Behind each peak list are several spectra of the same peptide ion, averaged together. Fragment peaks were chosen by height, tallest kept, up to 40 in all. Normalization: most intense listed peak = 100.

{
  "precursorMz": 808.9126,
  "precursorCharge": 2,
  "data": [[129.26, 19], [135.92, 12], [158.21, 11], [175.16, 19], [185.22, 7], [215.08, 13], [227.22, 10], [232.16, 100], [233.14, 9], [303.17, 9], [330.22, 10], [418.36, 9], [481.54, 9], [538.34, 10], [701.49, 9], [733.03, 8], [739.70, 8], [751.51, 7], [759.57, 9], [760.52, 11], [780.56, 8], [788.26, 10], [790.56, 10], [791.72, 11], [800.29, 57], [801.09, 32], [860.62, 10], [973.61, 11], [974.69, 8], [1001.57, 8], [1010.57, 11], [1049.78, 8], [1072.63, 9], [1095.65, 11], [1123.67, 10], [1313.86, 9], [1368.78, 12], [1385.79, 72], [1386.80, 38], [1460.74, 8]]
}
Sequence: RAFQLYSSGIFDGR
Probability: 0.99
Mods: none
Chemical formula: C73H109N21O21
Explained intensity: 61%
Bond coverage: 6 of 13
Order not fixed by the main ion series: A2-L5, Y6-G9, F11-D12
Assignments: 129.26 -> a1, 158.21 -> y1-17, 175.16 -> y1, 215.08 -> y2-17, 232.16 -> y2, 330.22 -> y3-17, 800.29 -> parent-18^2+, 1001.57 -> y9, 1010.57 -> b9, 1095.65 -> a10, 1123.67 -> b10, 1368.78 -> b12-17, 1385.79 -> b12, 1386.80 -> b12 isotope, 1460.74 -> y13

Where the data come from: The sample originates from Zea mays. Fragmentation technique: HCD. MS2 resolution: low (0.5 m/z tolerance).